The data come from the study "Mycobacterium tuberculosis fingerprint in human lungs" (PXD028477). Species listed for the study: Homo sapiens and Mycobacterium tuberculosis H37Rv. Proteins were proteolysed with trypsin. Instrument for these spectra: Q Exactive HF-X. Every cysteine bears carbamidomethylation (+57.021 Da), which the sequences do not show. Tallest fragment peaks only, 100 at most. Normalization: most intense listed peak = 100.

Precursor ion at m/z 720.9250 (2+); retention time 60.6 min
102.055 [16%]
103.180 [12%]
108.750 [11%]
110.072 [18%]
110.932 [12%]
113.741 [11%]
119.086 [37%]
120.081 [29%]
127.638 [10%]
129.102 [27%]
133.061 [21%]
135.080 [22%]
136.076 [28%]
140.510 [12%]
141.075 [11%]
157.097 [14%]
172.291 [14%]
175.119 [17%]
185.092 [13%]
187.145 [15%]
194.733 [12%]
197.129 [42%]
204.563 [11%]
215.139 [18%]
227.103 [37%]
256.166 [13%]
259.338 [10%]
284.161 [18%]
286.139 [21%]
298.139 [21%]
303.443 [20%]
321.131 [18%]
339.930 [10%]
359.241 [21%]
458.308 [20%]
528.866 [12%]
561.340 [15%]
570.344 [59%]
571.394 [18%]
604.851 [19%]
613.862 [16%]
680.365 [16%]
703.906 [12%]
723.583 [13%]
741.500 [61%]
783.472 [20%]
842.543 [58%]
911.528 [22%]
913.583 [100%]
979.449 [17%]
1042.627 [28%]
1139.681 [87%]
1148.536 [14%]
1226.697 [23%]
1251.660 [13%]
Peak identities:
| m/z | ion |
|---|---|
| 175.119 | y1 |
| 359.241 | y3 |
| 458.308 | y4 |
| 571.394 | y5 |
| 741.500 | y7 |
| 842.543 | y8 |
| 913.583 | y9 |
| 1042.627 | y10 |
| 1139.681 | y11 |
| 570.344 | y11(2+) |
| 613.862 | y12(2+) |
| 215.139 | b2 |
| 561.340 | y11-18(2+) |
| 604.851 | y12-18(2+) |
| 197.129 | b2-18 |
| 284.161 | b3-18 |
| 187.145 | a2 |
| 157.097 | internal SP-28 |
| 185.092 | internal SP |
| 227.103 | internal PE |
| 286.139 | internal TSP |
| 298.139 | internal PEA |
| 102.055 | imm(E) |
Putative peptide: LTSPEATGLLVALR
Certainty: 99%
Modifications: none | Error: +0.5 ppm | Intensity explained: 58% | From protein: Protein PafC (pafC, P9WIL9) | Protein's organism: Mycobacterium tuberculosis | Neutral mass: 1439.835 Da